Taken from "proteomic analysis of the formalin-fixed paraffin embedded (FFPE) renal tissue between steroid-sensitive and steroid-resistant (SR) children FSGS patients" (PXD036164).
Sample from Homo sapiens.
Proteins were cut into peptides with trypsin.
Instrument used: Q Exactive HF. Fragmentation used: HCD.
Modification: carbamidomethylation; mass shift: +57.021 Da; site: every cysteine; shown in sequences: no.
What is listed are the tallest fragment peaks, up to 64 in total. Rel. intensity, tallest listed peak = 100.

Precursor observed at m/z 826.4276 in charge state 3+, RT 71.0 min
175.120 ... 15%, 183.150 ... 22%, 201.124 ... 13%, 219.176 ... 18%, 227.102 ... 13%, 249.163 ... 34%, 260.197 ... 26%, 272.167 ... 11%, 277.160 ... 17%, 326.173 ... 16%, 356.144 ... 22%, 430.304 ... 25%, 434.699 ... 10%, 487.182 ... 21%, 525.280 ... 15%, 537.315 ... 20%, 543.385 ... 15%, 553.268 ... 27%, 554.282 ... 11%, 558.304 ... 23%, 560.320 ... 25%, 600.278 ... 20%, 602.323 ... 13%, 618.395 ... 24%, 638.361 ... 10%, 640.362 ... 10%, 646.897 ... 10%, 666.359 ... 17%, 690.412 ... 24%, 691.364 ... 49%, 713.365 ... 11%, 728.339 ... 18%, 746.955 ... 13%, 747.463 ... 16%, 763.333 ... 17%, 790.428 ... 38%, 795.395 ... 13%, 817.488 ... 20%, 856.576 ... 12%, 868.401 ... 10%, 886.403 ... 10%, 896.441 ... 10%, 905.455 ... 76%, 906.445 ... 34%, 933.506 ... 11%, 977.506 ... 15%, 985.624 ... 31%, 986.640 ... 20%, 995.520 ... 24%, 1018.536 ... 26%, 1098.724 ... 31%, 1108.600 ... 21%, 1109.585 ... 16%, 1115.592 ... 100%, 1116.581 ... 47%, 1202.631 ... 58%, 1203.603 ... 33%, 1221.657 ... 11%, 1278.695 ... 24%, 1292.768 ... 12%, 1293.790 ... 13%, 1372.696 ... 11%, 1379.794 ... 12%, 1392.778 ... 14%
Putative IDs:
1. IYPEEMIQTGISPIDVMNSIAR 90%
Mods: none
Precursor error: +10.8 ppm
Matched intensity: 38%
Backbone bonds with an ion: 10 of 21
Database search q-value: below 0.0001
Protein: V-type proton ATPase subunit B, kidney isoform (ATP6V1B1, P15313)
Species: Homo sapiens
Residues whose order the peaks leave open: I1-Y2, P3-M6, I7-I11, N18-A21
Labelled peaks: 175.12 (y1), 560.32 (y5), 691.36 (y6), 790.43 (y7), 905.46 (y8), 1018.54 (y9), 1115.59 (y10), 558.30 (y10++), 1202.63 (y11), 277.16 (b2), 763.33 (b6), 249.16 (a2), 326.17 (internal-PID), 356.14 (internal-PEE), 600.28 (internal-PEEMI)
Likely co-fragmented peptide: SALSGHLETVILGLLK, charge 2, m/z 826.00; its peaks: 260.20 (y2), 430.30 (y4), 666.36 (b7), 995.52 (b10), 1098.72 (y10), 1108.60 (b11)